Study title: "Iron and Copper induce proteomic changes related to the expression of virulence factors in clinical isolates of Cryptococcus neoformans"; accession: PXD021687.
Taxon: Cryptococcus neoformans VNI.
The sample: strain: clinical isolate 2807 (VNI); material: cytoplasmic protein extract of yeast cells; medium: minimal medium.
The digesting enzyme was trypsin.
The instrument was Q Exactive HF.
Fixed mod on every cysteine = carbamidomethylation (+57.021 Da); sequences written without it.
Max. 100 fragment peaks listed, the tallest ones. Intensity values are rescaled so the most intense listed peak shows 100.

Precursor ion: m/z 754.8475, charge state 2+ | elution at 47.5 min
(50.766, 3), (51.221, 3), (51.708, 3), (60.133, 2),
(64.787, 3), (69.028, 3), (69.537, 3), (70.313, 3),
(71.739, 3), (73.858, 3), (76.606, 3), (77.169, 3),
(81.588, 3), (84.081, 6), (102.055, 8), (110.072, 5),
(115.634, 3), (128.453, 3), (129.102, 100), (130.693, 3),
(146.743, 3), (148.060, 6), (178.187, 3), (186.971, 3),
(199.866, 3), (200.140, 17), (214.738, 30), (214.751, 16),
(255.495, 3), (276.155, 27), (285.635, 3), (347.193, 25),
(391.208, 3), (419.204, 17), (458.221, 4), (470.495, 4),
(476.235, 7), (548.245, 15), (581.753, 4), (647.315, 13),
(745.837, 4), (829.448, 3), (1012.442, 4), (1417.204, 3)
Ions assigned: 148.060 (y1), 276.155 (y2), 347.193 (y3), 476.235 (y4), 419.204 (b4), 548.245 (b5), 647.315 (b6), 581.753 (b10 2+), 458.221 (y4-H2O), 391.208 (a4), 745.837 (precursor-H2O 2+), 84.081 (K-NH3 immonium), 102.055 (E immonium), 110.072 (H immonium)
Putative IDs:
#1 (pyro)-QGIHEVEQEEAKE | 99%
Molecular formula: C63H97N17O26 | Monoisotopic mass: 1507.6791 Da | Error: +0.9 ppm | Matched intensity: 37% | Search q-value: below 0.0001 | From protein: Ribosomal protein L19 (CNAG_04448, J9VSC8) | Location: 182-194 | Residues the ladder does not order: Q1-H4, E7-E9